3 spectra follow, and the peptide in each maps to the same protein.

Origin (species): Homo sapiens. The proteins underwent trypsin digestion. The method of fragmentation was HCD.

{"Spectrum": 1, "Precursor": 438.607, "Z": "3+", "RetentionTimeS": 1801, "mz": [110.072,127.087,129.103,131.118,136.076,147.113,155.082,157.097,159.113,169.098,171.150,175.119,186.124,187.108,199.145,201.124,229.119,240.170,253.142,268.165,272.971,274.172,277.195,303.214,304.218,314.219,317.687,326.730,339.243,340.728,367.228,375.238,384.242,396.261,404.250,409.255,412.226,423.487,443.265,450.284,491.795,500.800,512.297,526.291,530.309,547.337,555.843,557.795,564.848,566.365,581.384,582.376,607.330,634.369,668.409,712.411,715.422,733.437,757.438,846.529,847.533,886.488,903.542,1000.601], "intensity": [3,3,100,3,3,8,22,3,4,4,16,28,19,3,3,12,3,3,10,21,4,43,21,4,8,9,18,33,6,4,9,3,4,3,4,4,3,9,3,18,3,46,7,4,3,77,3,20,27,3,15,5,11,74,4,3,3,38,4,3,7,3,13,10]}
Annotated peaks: 175.12 = y1 +R, 303.21 = y2 +K, 450.28 = y3 +F, 547.34 = y4 +P, 274.17 = y4^2, 634.37 = y5 +S, 317.69 = y5^2, 733.44 = y6 +V, 367.23 = y6^2, 846.53 = y7 +I, 903.54 = y8 +G, 1000.60 = y9 +P, 500.80 = y9^2, 564.85 = y10^2 +K, 186.12 = b2 +GK, 314.22 = b3 +K, 581.38 = b6 +PGI, 340.73 = b7^2 +V, 384.24 = b8^2 +S, 530.31 = y4-NH3, 715.42 = y6-H2O, 443.27 = y8-H2O^2, 491.80 = y9-H2O^2, 555.84 = y10-H2O^2, 169.10 = b2-NH3, 375.24 = b8-H2O^2, 127.09 = PG-CO internal, 155.08 = PG internal, 159.11 = VS-CO internal, 187.11 = VS internal, 268.17 = PGI internal, 396.26 = KPGI internal
Putative IDs:
  GKKPGIVSPFKR	0.99

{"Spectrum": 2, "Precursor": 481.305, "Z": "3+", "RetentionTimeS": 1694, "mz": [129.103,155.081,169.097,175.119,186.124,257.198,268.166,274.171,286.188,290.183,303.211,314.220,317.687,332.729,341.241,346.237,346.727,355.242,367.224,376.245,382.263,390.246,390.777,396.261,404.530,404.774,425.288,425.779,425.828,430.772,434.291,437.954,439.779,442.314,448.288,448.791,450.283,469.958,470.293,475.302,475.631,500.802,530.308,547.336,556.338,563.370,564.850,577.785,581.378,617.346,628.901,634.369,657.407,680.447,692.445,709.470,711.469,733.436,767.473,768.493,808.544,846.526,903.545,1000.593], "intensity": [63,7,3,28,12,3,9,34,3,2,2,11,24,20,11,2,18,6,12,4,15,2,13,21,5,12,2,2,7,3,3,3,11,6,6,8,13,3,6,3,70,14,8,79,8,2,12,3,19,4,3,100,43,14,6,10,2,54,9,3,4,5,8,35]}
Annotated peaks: 175.12 = y1 +R, 303.21 = y2 +K, 450.28 = y3 +F, 547.34 = y4 +P, 274.17 = y4^2, 634.37 = y5 +S, 317.69 = y5^2, 733.44 = y6 +V, 367.22 = y6^2, 846.53 = y7 +I, 903.55 = y8 +G, 1000.59 = y9 +P, 500.80 = y9^2, 564.85 = y10^2 +K, 628.90 = y11^2 +K, 657.41 = y12^2 +G, 186.12 = b2 +KG, 314.22 = b3 +K, 442.31 = b4 +K, 709.47 = b7 +PGI, 355.24 = b7^2, 808.54 = b8 +V, 404.77 = b8^2, 448.29 = b9^2 +S, 286.19 = y2-NH3, 530.31 = y4-NH3, 617.35 = y5-NH3, 556.34 = y10-NH3^2, 169.10 = b2-NH3, 425.29 = b4-NH3, 290.18 = b6-NH3^2, 692.45 = b7-NH3, 346.24 = b7-H2O^2, 346.73 = b7-NH3^2, 396.26 = b8-NH3^2, 439.78 = b9-NH3^2, 475.30 = p-H2O^3, 475.63 = p-NH3^3, 155.08 = PG internal, 257.20 = KK internal, 268.17 = PGI internal
Putative IDs:
  KGKKPGIVSPFKR	0.99

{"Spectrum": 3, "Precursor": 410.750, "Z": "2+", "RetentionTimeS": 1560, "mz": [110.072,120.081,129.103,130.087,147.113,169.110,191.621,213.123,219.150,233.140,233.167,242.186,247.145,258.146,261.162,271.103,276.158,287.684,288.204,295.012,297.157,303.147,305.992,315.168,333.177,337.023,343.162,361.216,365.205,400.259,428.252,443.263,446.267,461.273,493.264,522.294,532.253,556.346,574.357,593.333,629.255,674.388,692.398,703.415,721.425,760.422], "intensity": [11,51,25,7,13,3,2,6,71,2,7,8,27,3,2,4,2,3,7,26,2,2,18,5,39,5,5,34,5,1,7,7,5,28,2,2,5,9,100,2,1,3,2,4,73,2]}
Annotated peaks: 147.11 = y1 +K, 276.16 = y2 +E, 333.18 = y3 +G, 461.27 = y4 +K, 574.36 = y5 +L, 287.68 = y5^2, 721.43 = y6 +F, 361.22 = y6^2, 247.15 = b2 +VF, 674.39 = b6, 129.10 = y1-H2O, 130.09 = y1-NH3, 258.15 = y2-H2O, 315.17 = y3-H2O, 443.26 = y4-H2O, 556.35 = y5-H2O, 703.42 = y6-H2O, 219.15 = a2, 233.17 = FL-CO internal, 242.19 = LK internal, 261.16 = FL internal, 428.25 = LKGE internal, 120.08 = imm(F)
Putative IDs:
  VFLKGEK	0.99

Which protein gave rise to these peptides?
Cerebral cavernous malformations 2 protein (CCM2, Q9BSQ5).

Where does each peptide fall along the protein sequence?
KGKKPGIVSPFKR (7-19), GKKPGIVSPFKR (8-19), VFLKGEK (20-26).

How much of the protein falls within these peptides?
5% of the protein: 20 of 444 residues.